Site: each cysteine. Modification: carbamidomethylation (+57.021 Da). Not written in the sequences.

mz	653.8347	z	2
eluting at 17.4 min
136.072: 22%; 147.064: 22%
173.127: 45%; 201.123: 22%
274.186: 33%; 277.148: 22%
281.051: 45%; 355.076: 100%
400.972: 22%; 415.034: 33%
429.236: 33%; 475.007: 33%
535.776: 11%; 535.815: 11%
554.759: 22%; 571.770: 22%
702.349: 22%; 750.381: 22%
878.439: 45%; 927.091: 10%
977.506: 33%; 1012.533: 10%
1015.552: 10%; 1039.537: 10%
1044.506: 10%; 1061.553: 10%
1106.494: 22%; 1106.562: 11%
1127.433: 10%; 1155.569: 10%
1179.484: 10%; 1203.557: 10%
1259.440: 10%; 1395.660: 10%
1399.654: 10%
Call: TVEVGAQNVFDK (0.90)
Molecular formula: C57H91N15O20
Calculated monoisotopic mass: 1305.6565 Da
Mass error: -1.2 ppm
Backbone bonds with an ion: 4 of 11
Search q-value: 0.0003
Order taken from the database: T1-V2, G5-A6, Q7-K12
What each peak is: y_6 (750.381), y_8 (878.439), y_9 (977.506), y_10 (1106.562), b_2 (201.123), b_4 (429.236), a_2 (173.127)

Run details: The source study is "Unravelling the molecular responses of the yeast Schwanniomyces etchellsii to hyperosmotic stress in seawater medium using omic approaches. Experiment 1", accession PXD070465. Recorded for this sample: organism: Schwanniomyces etchellsii; strain: CECT 11406; material: yeast cells. The peptides result from digestion with trypsin. Measurements were performed with TripleTOF 6600+ as the instrument.